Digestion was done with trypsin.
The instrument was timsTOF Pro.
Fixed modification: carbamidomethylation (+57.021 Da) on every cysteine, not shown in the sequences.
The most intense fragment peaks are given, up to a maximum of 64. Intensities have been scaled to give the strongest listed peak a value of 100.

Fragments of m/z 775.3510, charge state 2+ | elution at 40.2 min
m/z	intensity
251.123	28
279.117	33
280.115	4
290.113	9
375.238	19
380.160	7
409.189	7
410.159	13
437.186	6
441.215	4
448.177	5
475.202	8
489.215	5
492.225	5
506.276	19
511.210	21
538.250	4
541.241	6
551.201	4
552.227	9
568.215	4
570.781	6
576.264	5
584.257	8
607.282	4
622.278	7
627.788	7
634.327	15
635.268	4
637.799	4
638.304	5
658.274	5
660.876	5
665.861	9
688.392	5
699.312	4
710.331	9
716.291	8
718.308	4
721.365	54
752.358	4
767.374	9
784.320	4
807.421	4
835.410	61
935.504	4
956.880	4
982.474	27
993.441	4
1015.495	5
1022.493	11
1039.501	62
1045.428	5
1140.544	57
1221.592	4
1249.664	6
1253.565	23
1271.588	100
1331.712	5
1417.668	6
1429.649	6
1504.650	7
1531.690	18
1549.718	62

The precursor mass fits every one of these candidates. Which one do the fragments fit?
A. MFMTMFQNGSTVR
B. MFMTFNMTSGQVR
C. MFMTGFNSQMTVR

Answer: C
Matching the b and y ions to the spectrum gives 8 for A, 8 for B and 14 for C.

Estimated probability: 99%
Peak annotations: 251.123 is a2 | 279.117 is b2 | 375.238 is y3 | 410.159 is b3 | 437.186 is int FMTG | 506.276 is y4 | 511.210 is b4 | 568.215 is b5 | 570.781 is y10++ | 627.788 is y11-NH3++ | 634.327 is y5 | 721.365 is y6 | 835.410 is y7 | 982.474 is y8 | 1039.501 is y9 | 1140.544 is y10 | 1253.565 is y11-H2O | 1271.588 is y11